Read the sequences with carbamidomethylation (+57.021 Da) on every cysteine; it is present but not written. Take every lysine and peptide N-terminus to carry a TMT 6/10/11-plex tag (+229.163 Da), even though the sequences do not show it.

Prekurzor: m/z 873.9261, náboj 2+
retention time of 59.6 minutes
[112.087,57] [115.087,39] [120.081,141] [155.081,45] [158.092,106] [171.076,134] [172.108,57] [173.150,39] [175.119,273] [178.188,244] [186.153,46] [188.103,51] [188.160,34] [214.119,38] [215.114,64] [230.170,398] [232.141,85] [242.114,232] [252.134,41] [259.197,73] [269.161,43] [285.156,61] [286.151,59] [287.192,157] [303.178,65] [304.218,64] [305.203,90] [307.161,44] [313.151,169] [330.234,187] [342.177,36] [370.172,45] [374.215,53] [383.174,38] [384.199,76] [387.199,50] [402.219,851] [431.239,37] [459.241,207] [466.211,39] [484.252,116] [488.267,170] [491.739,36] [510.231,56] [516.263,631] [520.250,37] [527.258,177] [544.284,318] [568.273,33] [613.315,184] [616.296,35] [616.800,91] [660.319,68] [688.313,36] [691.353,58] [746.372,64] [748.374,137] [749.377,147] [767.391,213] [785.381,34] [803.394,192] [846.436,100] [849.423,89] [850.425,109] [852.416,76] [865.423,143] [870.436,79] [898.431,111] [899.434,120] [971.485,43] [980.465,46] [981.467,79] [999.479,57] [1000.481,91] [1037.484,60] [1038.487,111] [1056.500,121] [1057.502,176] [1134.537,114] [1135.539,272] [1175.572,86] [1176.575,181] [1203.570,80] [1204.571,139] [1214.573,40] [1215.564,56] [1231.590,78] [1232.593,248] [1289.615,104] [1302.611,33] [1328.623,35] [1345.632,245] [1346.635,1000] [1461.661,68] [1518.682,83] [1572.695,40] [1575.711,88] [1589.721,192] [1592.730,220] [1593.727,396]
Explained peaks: imm(R-NH3) 112.087 | imm(F) 120.081 | GP internal 155.081 | y1-NH3 158.092 | P[Oxidation]G internal 171.076 | y1 175.119 | y2-NH3 215.114 | tag ion 230.170 | y2 232.141 | P[Oxidation]GA internal 242.114 | GPP internal 252.134 | a1 259.197 | y3-NH3 286.151 | b1 287.192 | y3 303.178 | P[Oxidation]GAA internal 313.151 | P[Oxidation]GAAG internal 370.172 | y4 374.215 | PPGM internal 383.174 | b2 402.219 | y5 431.239 | b3 459.241 | a4 488.267 | b4 516.263 | y6-NH3 527.258 | y6 544.284 | b5 613.315 | y13²⁺ 616.296 | y7 691.353 | y8 748.374 | b7-H2O 749.377 | b7 767.391 | y9 849.423 | a8 870.436 | b8 898.431 | b8 isotope 899.434 | a9 971.485 | y10 980.465 | b9-H2O 981.467 | b9 999.479 | y11 1037.484 | b10-H2O 1038.487 | b10 1056.500 | y12 1134.537 | a11 1175.572 | b11 1203.570 | y13-NH3 1214.573 | y13 1231.590 | y15 1345.632
Best hit: GDGGPPGMTGFP[Oxidation]GAAGR - 0.99
Mods: oxidation on P12; Calculated monoisotopic mass: 1745.8358 Da; Share of listed intensity explained: 54%; Bond coverage: 16 of 16; Source protein: Collagen alpha-2(I) chain (COL1A2, P08123); Precursor neutral mass: 1745.838 Da

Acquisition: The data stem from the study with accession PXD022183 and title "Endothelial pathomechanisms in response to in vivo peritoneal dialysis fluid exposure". The biological source of the sample is Homo sapiens. Cleaved with trypsin. Peptides were fragmented with HCD and the spectra were recorded on Q Exactive.